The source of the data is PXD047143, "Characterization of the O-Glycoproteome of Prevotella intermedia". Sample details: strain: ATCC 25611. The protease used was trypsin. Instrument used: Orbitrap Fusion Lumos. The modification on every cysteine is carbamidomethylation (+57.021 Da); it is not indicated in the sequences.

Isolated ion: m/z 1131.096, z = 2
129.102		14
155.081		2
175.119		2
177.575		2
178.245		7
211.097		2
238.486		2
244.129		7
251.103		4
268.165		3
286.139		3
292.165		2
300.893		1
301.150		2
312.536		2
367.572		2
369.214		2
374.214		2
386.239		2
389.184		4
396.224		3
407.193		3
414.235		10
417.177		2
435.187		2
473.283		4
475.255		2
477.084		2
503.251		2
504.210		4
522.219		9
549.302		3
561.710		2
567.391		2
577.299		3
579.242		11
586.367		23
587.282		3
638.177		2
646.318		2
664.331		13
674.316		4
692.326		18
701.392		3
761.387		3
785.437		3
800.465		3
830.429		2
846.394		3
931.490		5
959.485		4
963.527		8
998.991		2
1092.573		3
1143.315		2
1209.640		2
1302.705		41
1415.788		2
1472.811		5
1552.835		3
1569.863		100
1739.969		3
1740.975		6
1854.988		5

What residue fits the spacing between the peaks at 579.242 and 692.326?
Peak-to-peak difference 113.084; matches leucine or isoleucine (L/I), residue mass 113.084.

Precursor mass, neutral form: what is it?
Applying (m/z − 1.00728) × 2 yields 2260.177 Da.

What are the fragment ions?
mz,ion
175.119,y1 +R
374.214,y3 +AQ
473.283,y4 +V
586.367,y5 +I
701.392,y6 +D
800.465,y7 +V
963.527,y8 +Y
1092.573,y9 +E
1302.705,y11 +PL
1415.788,y12 +L
1472.811,y13 +G
1569.863,y14 +P
785.437,y14^2+
1739.969,y16 +GI
1854.988,y17 +D
407.193,b3 +DYK
522.219,b4 +D
579.242,b5 +G
692.326,b6 +I
846.394,b8 +PG
959.485,b9 +L
1552.835,y14-NH3
389.184,b3-H2O
504.210,b4-H2O
674.316,b6-H2O
251.103,a2
664.331,a6
931.490,a9
155.081,int PG
244.129,int KD
268.165,int GIP
286.139,int DGI
292.165,int YK
301.150,int KDG
414.235,int KDGI
503.251,int PLEY
1740.975,y16 isotope

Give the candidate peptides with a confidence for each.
{"DYKDGIPGLPLEYVDIVAQR": "confident"}

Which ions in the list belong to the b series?
b3, b4, b5, b6, b8 and b9.

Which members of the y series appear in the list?
y1, y3, y4, y5, y6, y7, y8, y9, y11, y12, y13, y14, y16 and y17.

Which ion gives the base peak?
m/z 1569.863 represents y14, namely the last 14 residues (PGLPLEYVDIVAQR), charge 1+.

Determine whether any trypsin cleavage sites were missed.
1 skipped, after K3.